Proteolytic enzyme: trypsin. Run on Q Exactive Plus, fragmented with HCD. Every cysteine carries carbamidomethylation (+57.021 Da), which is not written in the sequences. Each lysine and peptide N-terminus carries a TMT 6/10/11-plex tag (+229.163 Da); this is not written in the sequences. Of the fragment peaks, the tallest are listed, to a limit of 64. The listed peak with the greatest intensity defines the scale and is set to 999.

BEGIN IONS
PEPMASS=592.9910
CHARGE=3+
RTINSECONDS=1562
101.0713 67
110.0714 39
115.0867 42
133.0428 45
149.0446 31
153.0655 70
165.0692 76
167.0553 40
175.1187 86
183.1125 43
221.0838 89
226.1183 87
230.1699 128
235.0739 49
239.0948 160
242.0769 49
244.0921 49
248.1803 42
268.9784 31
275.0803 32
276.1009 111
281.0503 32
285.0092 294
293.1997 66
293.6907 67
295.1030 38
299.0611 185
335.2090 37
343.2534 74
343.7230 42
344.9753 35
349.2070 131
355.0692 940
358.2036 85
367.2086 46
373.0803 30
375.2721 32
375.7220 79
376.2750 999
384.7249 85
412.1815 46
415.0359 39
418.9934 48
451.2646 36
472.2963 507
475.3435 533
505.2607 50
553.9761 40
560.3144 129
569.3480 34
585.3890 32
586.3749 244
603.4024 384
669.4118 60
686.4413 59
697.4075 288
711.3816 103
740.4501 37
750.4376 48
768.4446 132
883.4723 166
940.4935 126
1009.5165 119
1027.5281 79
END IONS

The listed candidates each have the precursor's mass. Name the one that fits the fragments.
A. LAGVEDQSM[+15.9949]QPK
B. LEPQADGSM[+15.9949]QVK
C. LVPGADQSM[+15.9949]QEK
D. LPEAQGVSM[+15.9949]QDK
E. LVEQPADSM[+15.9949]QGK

B. Looking at matched b and y ions, we get 2 for A, 15 for B, 2 for C, 6 for D and 2 for E.

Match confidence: firm
Assigned peaks:
376.28: y1
475.34: y2
603.40: y3
750.44: y4
375.72: y4^2+
1009.52: y7
505.26: y7^2+
343.25: b1
472.30: b2
569.35: b3
697.41: b4
768.44: b5
883.47: b6
940.49: b7
1027.53: b8
585.39: y3-H2O
586.37: y3-NH3
293.69: y3-NH3^2+
686.44: y4-CH4SO
343.72: y4-CH4SO^2+
367.21: y4-NH3^2+
669.41: a4
740.45: a5
226.12: int PQ
235.07: int SM[+15.9949]
244.09: int ADG
276.10: int M[+15.9949]Q
412.18: int PQAD
101.07: immonium Q
230.17: whole tag